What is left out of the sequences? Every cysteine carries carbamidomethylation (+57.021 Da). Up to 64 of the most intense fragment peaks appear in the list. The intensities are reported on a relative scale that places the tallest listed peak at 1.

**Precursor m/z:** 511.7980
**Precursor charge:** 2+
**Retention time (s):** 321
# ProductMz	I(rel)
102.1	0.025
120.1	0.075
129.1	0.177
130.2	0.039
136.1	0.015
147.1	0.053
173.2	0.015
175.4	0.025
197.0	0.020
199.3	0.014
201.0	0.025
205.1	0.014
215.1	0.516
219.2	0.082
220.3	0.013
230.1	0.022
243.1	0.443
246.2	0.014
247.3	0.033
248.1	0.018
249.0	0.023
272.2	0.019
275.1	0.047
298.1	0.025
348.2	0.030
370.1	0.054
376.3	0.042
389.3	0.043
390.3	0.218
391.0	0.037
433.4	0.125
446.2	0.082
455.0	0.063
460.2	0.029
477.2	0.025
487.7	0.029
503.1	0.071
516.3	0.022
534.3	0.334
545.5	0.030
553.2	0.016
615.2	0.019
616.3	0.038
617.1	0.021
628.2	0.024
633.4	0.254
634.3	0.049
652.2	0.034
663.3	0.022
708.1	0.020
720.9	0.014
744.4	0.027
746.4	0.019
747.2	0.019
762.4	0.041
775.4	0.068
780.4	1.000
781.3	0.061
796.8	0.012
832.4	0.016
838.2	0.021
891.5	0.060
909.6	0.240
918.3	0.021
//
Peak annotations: y1 147.1 | y2 275.1 | y3 376.3 | y4 433.4 | y5 534.3 | y6 633.4 | y7 780.4 | y8 909.6 | b2 243.1 | b3 390.3 | y1-H2O 129.1 | y5-H2O 516.3 | y7-H2O 762.4 | y8-H2O 891.5 | y8-H2O^2 446.2 | a2 215.1 | immonium F 120.1 | y6+i 634.3 | y7+i 781.3
Candidate: IEFVTGTKK (99%)
Molecular formula: C47H79N11O14; Calculated monoisotopic mass: 1021.5808 Da; Precursor error: +0.6 ppm; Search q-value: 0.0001; Order not fixed by the main ion series: none

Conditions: enzyme=trypsin. Acquisition instrument: Orbitrap Fusion Lumos. Expect fragment mass errors of up to 0.5 m/z.